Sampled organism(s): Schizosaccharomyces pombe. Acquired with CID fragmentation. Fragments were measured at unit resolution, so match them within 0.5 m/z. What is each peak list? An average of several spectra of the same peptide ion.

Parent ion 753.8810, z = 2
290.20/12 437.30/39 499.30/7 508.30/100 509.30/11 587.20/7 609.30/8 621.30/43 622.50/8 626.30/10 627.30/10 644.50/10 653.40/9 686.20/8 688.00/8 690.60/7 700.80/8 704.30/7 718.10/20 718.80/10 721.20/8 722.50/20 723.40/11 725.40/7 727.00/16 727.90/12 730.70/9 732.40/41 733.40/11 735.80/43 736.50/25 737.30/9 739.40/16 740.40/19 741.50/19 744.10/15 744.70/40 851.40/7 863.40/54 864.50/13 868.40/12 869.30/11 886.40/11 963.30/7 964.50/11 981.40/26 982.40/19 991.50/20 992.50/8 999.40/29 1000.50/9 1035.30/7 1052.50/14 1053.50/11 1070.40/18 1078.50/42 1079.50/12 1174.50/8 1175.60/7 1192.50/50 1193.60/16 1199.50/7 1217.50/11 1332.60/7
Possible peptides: {"GGSINSQIEIAFDR": "99%"}
PTMs: none
Monoisotopic mass: 1505.7474 Da
Protein: Transaldolase (tal1, O42700)
Organism: Schizosaccharomyces pombe
Order not shown by the fragments: G2-S3, I8-E9
Fragment matches:
- 290.20: y2
- 437.30: y3
- 499.30: b6-NH3
- 508.30: y4
- 509.30: y4+i
- 621.30: y5
- 626.30: b7-H2O
- 627.30: b7-NH3
- 653.40: y11²⁺
- 688.00: y12-H2O²⁺
- 725.40: y13²⁺
- 739.40: b8-H2O
- 740.40: b8-NH3
- 744.70: prec-H2O²⁺
- 863.40: y7
- 864.50: y7+i
- 868.40: b9-H2O
- 886.40: b9
- 981.40: b10-H2O
- 991.50: y8
- 992.50: y8+i
- 999.40: b10
- 1000.50: b10+i
- 1052.50: b11-H2O
- 1070.40: b11
- 1078.50: y9
- 1079.50: y9+i
- 1174.50: y10-H2O
- 1192.50: y10
- 1193.60: y10+i
- 1199.50: b12-H2O
- 1217.50: b12
- 1332.60: b13